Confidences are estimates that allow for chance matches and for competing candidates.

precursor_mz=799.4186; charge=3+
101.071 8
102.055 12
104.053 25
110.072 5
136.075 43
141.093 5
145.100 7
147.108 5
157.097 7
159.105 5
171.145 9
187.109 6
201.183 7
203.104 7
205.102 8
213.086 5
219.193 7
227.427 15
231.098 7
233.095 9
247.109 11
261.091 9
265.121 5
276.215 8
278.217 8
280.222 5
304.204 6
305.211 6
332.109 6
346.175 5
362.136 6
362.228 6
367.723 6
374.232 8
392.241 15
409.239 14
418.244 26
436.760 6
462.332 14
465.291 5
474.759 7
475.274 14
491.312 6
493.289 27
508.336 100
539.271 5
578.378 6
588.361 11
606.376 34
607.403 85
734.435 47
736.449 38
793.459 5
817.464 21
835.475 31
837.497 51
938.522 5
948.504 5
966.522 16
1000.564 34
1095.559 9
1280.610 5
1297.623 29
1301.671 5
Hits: unknown
Observed mass: 2395.234 Da

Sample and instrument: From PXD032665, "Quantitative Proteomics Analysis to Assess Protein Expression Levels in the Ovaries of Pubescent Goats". The sample is from Capra hircus. Recorded for this sample: strain: Anhui white goat; material: ovary; itraq mix: prepubertal and pubertal ovaries. Enzyme used for proteolysis: trypsin. MS/MS acquired on Q Exactive HF.